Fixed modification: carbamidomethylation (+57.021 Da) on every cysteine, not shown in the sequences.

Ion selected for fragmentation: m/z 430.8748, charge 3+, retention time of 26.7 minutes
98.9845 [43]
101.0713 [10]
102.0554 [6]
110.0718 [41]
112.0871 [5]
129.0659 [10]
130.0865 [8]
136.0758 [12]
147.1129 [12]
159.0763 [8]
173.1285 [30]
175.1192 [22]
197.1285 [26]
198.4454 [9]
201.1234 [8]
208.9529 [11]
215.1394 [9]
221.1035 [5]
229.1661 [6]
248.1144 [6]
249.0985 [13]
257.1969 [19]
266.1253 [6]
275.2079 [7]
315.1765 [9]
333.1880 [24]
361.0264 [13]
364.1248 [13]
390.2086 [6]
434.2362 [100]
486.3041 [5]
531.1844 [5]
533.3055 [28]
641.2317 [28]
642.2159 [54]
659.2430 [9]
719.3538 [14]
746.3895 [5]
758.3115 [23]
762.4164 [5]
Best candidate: QHDYDVVTGTR
Estimated probability: 99%
Competing matches: -
Mods: none | Formula: C54H83N17O20 | Precursor mass error: +2.0 ppm | Matched intensity: 68% | Cleavages seen: 6 of 10 | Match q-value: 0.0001 | Precursor neutral mass: 1289.603 Da | Stretches of unproven order: Q1-H2, D3-D5, G9-T10
Annotated peaks: 175.1192 [y1 +R] | 333.1880 [y3 +GT] | 434.2362 [y4 +T] | 533.3055 [y5 +V] | 266.1253 [b2 +QH] | 659.2430 [b5 +DYD] | 758.3115 [b6 +V] | 315.1765 [y3-18] | 248.1144 [b2-18] | 249.0985 [b2-17] | 364.1248 [b3-17] | 641.2317 [b5-18] | 642.2159 [b5-17] | 101.0713 [a1] | 159.0763 [int. TG] | 173.1285 [int. VT-28] | 201.1234 [int. VT] | 531.1844 [int. HDYD] | 110.0718 [Imm-H] | 112.0871 [Imm-R-17] | 136.0758 [Imm-Y]

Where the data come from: The material is from Schistosoma mansoni. Recorded for this sample: material: esophageal fragment; time: adult, 45 days after mouse infection. Digestion: trypsin.